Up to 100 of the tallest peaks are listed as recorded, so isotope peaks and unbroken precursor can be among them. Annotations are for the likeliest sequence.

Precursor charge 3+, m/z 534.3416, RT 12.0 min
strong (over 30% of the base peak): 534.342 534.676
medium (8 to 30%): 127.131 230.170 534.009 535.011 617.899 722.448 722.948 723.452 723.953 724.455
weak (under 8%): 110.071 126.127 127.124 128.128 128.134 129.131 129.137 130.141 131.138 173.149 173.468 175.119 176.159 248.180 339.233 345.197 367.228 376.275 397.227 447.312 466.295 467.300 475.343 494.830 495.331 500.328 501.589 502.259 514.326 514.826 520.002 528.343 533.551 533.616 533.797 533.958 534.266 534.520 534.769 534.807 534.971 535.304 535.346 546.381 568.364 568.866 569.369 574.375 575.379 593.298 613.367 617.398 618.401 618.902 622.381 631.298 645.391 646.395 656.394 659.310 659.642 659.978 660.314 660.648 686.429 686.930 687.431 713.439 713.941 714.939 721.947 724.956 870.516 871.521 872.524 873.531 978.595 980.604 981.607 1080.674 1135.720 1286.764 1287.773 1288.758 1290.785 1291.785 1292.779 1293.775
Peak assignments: y1 at 376.275; y3 at 574.375; y5 2+ at 494.830; y6 at 1135.720; y6 2+ at 568.364; y7 2+ at 617.899; b1 at 367.228; b2 at 466.295; b3 at 613.367; b5 2+ at 514.326; a1 at 339.233; precursor-H2O 3+ at 528.343; precursor 3+ at 534.342; H immonium at 110.071; whole tag at 230.170; reporter at 126.127; reporter at 127.124; reporter at 127.131; reporter at 128.128; reporter at 128.134; reporter at 129.131; reporter at 129.137; reporter at 130.141; reporter at 131.138; b2 iso1 at 467.300; y5 2+ iso1 at 495.331; b5 2+ iso1 at 514.826; precursor 3+ iso1 at 534.676; y6 2+ iso1 at 568.866; y6 2+ iso2 at 569.369; y3 iso1 at 575.379; y7 2+ iso1 at 618.401; y7 2+ iso2 at 618.902
Proposed sequence: [+229.1629]-HVFGK[+229.1629]PTK[+229.1629] - 99%
Modified residues: a TMT 6/10/11-plex tag on the N-terminus, a TMT 6/10/11-plex tag on K5 and a TMT 6/10/11-plex tag on K8
Intensity explained: 58%
Cleavages seen: 5 of 7
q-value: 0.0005
Protein match: Coronin (CTHT_0070970, G0SFI7)
Species: Chaetomium thermophilum
Residues whose order the peaks leave open: G4-K5, P6-T7

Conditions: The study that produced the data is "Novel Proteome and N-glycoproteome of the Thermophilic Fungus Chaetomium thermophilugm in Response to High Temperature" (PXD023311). Taxonomy: Thermochaetoides thermophila. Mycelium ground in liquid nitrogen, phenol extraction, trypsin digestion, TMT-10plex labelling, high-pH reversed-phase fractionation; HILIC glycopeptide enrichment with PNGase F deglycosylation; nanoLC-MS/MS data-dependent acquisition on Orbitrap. Sample details: strain: CGMCC 3.17990; material: mycelium; medium: CCM medium; time: 3 days growth; temperature: 30, 50 and 55 °C mixed in one TMT set; fraction: 16. Proteins were subjected to digestion with trypsin. Spectra from Q Exactive Plus, fragmentation method HCD.